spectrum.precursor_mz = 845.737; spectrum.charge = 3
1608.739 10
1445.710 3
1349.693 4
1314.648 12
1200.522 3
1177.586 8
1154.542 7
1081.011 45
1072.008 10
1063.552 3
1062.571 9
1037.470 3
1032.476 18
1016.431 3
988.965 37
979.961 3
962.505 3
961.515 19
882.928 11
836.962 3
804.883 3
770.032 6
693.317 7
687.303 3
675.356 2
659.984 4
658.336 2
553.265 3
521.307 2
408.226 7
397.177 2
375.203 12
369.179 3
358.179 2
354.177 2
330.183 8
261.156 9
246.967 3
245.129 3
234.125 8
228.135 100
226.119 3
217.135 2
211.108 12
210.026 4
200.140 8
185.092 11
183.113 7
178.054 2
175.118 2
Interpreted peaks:
y2	261.156
y3	408.226
y4	521.307
y8	961.515
y9	1062.571
y10	1177.586
y11	1314.648
y12	1445.710
y13	1608.739
y13^2+	804.883
y15^2+	882.928
y17^2+	988.965
y18^2+	1032.476
y19^2+	1081.011
y20^2+	1154.542
y20^3+	770.032
b2	228.135
b3	375.203
y17-H2O^2+	979.961
y19-H2O^2+	1072.008
b2-NH3	211.108
b3-NH3	358.179
a2	200.140
internal PS	185.092
internal FP-CO	217.135
internal PQ	226.119
internal FP	245.129
internal PQQ	354.177
internal PDGV	369.179
internal PSPDGV	553.265
Call: INFPSPDGVYMHDTPQQSLFNK
ID confidence: 0.99
Other candidates: none close
Modified residues: none
Calculated monoisotopic mass: 2534.1900 Da
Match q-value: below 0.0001
Precursor neutral mass: 2534.189 Da
Residues the ladder does not order: I1-N2, P6-D7, G8-V9, P15-S18, N21-K22

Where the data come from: The digestion used trypsin. MS instrument: Q Exactive.